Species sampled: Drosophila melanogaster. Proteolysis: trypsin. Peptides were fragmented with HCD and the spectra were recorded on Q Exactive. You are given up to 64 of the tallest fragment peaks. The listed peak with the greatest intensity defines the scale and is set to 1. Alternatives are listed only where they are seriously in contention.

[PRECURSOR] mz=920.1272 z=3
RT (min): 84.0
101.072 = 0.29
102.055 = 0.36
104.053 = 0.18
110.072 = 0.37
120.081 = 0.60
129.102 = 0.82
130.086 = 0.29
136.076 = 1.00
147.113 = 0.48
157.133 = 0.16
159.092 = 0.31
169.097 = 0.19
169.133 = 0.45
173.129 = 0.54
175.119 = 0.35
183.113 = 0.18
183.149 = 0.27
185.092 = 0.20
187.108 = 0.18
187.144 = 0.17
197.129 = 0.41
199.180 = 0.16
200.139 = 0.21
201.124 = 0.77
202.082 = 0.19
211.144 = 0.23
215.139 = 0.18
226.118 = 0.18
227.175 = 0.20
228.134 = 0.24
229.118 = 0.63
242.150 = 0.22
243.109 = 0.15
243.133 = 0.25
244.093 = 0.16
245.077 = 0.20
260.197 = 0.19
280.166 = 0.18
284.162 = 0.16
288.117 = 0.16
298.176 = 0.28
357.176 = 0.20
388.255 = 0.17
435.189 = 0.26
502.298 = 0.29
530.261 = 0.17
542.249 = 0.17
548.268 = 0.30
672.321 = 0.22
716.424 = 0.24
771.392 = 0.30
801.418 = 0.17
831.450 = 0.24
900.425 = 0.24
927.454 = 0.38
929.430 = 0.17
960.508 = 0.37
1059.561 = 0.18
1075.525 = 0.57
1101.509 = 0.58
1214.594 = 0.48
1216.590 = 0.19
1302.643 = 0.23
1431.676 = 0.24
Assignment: KLDADEVESNLLENLDEDTLNQIK (high)
PTMs: none; Theoretical neutral mass: 2757.3556 Da; Mass error: +1.5 ppm; Matched intensity: 37%; Cleavages seen: 15 of 23; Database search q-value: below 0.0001; Taxon: Drosophila melanogaster; Observed mass: 2757.360 Da
Fragment matches: 129.102 -> y1-H2O; 1101.509 -> b10; 1075.525 -> y9; 1214.594 -> b11; 147.113 -> y1; 960.508 -> y8; 102.055 -> immonium E; 771.392 -> b7; 130.086 -> y1-NH3; 101.072 -> immonium Q; 502.298 -> y4; 1431.676 -> y12; 716.424 -> y6; 900.425 -> b8; 831.450 -> y7; 1302.643 -> y11; 672.321 -> b6; 357.176 -> int. LEN; 260.197 -> y2; 388.255 -> y3; 542.249 -> b10-H2O(2+)